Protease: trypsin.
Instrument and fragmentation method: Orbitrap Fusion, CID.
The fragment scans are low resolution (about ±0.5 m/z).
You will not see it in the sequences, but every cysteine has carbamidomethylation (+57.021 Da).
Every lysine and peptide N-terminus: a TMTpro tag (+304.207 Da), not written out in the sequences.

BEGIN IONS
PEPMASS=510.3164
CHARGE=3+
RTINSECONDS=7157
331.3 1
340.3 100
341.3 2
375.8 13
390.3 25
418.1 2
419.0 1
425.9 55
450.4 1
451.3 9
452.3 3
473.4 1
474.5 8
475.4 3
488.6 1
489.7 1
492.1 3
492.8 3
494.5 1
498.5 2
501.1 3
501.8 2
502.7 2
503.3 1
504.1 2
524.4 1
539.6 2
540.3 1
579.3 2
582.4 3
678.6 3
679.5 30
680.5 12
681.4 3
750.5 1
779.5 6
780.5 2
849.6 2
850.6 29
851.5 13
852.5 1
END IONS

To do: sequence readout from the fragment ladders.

The precursor has m/z 510.3164 and charge 3+, which gives a neutral mass of 1527.927 Da.

y ions: C-terminus first, starting mass water plus a proton (19.018):
y1 451.3: +432.3 = K(+304.21)
y2 582.4: +131.1 = M
y3 679.5: +97.1 = P
y4 750.5: +71.0 = A
y5 849.6: +99.1 = V
Step from the final y ion to the whole peptide (MH+): 679.3 = a stretch that the mass alone does not identify

The b ions, taken from the N-terminus, build up from a proton (1.007):
b 779.5: +778.5 = a stretch that the mass alone does not identify
b 850.6: +71.1 = A
Last b ion to whole peptide (MH+, less water): 660.3 = a stretch that the mass alone does not identify

Putting the steps together: [gap 679.3]VAPMK. This is not a full sequence.

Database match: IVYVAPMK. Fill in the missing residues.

679.3 = [+304.2071]-IVY (calculated 679.423)
Whole peptide: calculated 1527.934 Da, measured 1527.927.

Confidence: 0.99
Assigned peaks:
340.3	y3^2
679.5	y3
850.6	b5
390.3	a1 or b4^2
375.8	y4^2
851.5	b5 M+1
451.3	y1
474.5	b6^2
779.5	b4
452.3	y1 M+1
582.4	y2
849.6	y5
780.5	b4 M+1
750.5	y4